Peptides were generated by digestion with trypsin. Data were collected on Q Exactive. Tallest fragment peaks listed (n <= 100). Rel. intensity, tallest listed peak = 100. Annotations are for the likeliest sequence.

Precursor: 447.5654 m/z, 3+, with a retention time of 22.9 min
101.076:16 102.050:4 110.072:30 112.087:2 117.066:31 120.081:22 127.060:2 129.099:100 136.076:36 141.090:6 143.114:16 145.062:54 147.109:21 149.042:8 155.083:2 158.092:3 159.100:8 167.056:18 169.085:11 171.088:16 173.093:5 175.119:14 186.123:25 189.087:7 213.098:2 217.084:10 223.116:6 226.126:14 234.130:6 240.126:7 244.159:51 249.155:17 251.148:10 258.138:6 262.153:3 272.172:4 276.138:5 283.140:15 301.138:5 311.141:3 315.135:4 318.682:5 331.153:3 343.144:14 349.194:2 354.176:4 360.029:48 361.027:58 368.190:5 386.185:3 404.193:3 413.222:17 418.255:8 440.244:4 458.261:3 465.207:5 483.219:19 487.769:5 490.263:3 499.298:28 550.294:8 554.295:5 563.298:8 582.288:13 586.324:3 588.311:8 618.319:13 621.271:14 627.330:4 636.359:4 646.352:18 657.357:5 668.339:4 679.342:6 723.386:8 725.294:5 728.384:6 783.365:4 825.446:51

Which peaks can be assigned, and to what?
117.066 a2; 145.062 b2; 413.222 y8^2+; 440.244 y4-18; 458.261 y4; 554.295 y11-18^2+; 563.298 y11^2+; 586.324 y5; 618.319 y13-18^2+; 627.330 y13^2+; 657.357 y6; 728.384 y7; 825.446 y8

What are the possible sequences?
SGADGKPAAQDVPK, 0.99

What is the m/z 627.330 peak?
The ion y13^2+ accounts for m/z 627.330: the last 13 residues (GADGKPAAQDVPK), charge 2+.

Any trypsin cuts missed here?
Missed sites: 0.

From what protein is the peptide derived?
High molecular mass nuclear antigen (O57580), residues 147 to 160.